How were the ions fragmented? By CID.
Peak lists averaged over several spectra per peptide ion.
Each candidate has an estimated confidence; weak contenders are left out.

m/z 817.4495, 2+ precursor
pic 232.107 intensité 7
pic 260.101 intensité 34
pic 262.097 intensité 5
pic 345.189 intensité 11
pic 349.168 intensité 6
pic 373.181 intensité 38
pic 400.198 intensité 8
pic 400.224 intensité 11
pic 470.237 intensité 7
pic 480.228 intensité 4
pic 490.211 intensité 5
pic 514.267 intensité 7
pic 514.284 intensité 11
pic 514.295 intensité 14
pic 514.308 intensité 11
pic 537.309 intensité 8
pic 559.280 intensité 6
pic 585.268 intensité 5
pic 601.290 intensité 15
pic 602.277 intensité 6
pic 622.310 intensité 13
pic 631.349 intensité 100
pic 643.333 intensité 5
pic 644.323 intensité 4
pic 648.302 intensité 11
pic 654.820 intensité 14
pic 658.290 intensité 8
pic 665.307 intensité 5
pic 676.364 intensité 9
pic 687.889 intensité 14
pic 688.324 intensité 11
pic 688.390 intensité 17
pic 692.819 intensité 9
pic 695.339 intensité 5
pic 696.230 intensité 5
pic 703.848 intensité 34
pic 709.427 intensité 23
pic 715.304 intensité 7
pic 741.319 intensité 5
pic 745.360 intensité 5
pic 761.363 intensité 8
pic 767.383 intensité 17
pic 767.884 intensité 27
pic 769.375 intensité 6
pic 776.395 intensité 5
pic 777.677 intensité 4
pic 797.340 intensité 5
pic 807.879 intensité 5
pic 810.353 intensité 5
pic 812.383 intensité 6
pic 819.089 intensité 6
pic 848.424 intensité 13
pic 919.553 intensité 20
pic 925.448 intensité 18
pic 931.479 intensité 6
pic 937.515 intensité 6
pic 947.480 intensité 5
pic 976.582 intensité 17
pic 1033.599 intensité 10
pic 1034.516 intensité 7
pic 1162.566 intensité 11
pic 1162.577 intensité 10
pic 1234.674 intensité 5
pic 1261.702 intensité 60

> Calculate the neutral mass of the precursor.
1632.884 Da, found by subtracting 1.00728 from the m/z and multiplying the difference by 2.

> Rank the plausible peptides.
C[+57.0215]VIPMGGPLPVLPQR (prob. 0.99)

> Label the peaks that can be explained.
a(2) at 232.107, b(2) at 260.101, a(3) at 345.189, b(3) at 373.181, y(3) at 400.224, b(4) at 470.237, b(5) at 601.290, y(12)++ at 631.349, b(6) at 658.290, y(13)++ at 687.889, y(13)++ iso1 at 688.390, y(6) at 709.427, b(7) at 715.304, b(8) at 812.383, y(8) at 919.553, b(9) at 925.448, y(9) at 976.582, y(10) at 1033.599, b(12) at 1234.674, y(12) at 1261.702